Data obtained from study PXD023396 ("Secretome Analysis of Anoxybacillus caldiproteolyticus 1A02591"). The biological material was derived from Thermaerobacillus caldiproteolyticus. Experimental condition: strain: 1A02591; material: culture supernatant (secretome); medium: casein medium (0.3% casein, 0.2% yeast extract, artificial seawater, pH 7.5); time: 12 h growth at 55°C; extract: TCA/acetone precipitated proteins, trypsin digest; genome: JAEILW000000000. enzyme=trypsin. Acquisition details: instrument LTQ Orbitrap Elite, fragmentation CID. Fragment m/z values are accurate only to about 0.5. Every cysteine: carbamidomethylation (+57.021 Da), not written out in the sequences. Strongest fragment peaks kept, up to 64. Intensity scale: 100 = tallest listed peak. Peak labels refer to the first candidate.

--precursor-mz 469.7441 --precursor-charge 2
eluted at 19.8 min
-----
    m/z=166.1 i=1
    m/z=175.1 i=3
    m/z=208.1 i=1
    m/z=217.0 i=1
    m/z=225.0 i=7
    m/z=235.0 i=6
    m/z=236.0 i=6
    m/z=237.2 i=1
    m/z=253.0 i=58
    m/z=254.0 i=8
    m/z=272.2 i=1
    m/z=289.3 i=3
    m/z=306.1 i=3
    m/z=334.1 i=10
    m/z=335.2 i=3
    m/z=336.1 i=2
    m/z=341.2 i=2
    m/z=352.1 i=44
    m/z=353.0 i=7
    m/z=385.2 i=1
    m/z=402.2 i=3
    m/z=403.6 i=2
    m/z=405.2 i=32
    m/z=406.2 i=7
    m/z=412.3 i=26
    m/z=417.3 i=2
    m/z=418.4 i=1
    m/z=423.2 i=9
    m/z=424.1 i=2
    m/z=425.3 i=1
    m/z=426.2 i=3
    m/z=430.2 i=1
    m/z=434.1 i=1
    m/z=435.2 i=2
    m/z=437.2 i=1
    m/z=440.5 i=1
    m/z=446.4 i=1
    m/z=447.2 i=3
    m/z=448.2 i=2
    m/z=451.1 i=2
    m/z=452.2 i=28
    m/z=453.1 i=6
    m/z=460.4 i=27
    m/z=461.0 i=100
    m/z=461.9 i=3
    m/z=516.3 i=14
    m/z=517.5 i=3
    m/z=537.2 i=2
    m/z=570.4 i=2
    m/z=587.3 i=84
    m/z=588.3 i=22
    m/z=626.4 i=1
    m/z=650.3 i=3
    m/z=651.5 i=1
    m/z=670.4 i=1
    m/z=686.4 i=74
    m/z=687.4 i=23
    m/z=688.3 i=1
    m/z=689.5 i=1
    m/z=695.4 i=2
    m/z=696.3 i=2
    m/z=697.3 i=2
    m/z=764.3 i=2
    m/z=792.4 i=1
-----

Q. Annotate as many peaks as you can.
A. 175.1 is y1+; 225.0 is a2+; 235.0 is b2-H2O+; 253.0 is b2+; 334.1 is b3-H2O+; 352.1 is b3+; 353.0 is b3+ 13C; 402.2 is y3+; 405.2 is b4-H2O+; 406.2 is b4-H2O+ 13C; 412.3 is y7++; 423.2 is b4+; 424.1 is b4+ 13C; 461.0 is precursor-H2O++; 516.3 is y4+; 517.5 is y4+ 13C; 587.3 is y5+; 588.3 is y5+ 13C; 650.3 is b6+; 651.5 is b6+ 13C; 686.4 is y6+; 687.4 is y6+ 13C; 764.3 is b7+

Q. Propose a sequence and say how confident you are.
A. DHVANINR
Confidence in the match: 99%

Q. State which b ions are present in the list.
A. b2, b3, b4, b6 and b7.

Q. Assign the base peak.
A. The identity of the m/z 461.0 peak is precursor-H2O++: the whole peptide after loss of water.